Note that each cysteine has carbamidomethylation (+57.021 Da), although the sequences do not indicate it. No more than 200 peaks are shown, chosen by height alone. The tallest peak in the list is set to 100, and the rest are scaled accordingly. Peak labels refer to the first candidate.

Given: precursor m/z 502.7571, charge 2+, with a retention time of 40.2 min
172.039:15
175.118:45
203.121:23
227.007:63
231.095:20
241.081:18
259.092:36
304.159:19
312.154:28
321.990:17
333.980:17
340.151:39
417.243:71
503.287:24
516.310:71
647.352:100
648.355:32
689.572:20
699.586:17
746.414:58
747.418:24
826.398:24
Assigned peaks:
y1: 175.12
y2: 304.16
y3: 417.24
y4: 516.31
y5: 647.35
y6: 746.41
b2: 259.09
b2-H2O: 241.08
b3-H2O: 340.15
a2: 231.10
y5+i: 648.36
y6+i: 747.42
Matches:
1) EEVMVLER [high, 99%]
Formula: C42H73N11O15S
From protein: Cyclin-K (CCNK, O75909)
Location: 138-145
Species: Homo sapiens
Precursor neutral mass: 1003.500 Da

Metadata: The sample was prepared from Homo sapiens. The sample: treatment: bait: KAT6A-TIF2 fusion. The digesting enzyme was trypsin. The fragmentation method was HCD, and the measurements were made on Orbitrap Exploris 480.